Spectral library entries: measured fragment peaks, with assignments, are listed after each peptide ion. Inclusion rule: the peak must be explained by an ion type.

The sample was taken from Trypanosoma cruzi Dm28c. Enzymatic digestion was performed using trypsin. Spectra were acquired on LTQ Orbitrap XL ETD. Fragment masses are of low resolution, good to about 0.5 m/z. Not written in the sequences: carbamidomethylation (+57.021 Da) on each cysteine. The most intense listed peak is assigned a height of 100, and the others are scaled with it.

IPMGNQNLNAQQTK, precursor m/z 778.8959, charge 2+
	487.35;6 [y4-NH3]
	504.29;8 [y4]
	513.43;5 [b5]
	575.42;5 [y5]
	624.27;13 [b6-NH3]
	641.39;7 [b6]
	689.54;14 [y6]
	722.65;100 [y13++]
	802.67;8 [y7]
	916.62;7 [y8]
	917.55;4 [y8 M+1]
	1044.59;6 [y9]
	1045.58;5 [y9 M+1]
	1158.73;4 [y10]
	1181.64;5 [b11]
	1215.64;13 [y11]
	1216.58;6 [y11 M+1]
	1309.72;4 [b12]
	1346.75;8 [y12]
	1347.70;5 [y12 M+1]
Confidence in the match: 0.99

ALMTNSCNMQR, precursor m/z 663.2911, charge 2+
	434.27;32 [y3]
	531.40;25 [b5]
	571.40;100 [y9++]
	600.24;54 [b6-H2O]
	618.27;67 [b6]
	628.23;52 [y10++]
	708.36;26 [y5]
	795.37;36 [y6]
	909.38;33 [y7]
	1010.48;43 [y8]
Confidence in the match: 0.99

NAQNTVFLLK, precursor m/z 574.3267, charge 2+
	260.17;24 [y2]
	314.19;30 [b3]
	373.33;30 [y3]
	481.92;77 [y8++]
	520.38;76 [y4]
	529.20;65 [b5]
	619.38;32 [y5]
	720.60;39 [y6]
	834.53;100 [y7]
	835.60;33 [y7 M+1]
	962.56;75 [y8]
	963.66;25 [y8 M+1]
Confidence in the match: 0.99

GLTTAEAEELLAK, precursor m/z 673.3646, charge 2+
	218.15;8 [y2]
	331.32;15 [y3]
	355.17;16 [b4-H2O]
	426.26;21 [b5-H2O]
	444.28;28 [b5]
	555.27;19 [b6-H2O]
	573.44;39 [y5]
	579.51;53 [y11-H2O++]
	588.41;48 [y11++]
	626.38;12 [b7-H2O]
	644.41;18 [b7]
	645.33;8 [b7 M+1]
	702.56;38 [y6]
	773.47;60 [y7]
	774.49;18 [y7 M+1]
	884.47;11 [b9-H2O]
	902.48;100 [y8 or b9]
	973.61;43 [y9]
	974.62;15 [y9 M+1]
	1015.66;15 [b10]
	1074.59;27 [y10]
	1110.58;11 [b11-H2O]
	1128.65;19 [b11]
	1129.59;13 [b11 M+1]
	1199.58;10 [b12]
Confidence in the match: 0.99

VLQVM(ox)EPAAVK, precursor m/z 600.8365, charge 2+
	341.23;36 [b3]
	468.31;39 [y5-NH3]
	494.83;100 [y9++]
	551.37;32 [y10++]
	614.38;41 [y6]
	761.45;72 [y7]
	860.51;66 [y8]
	861.61;29 [y8 M+1]
	988.64;32 [y9]
	1054.66;31 [b10]
Confidence in the match: 0.99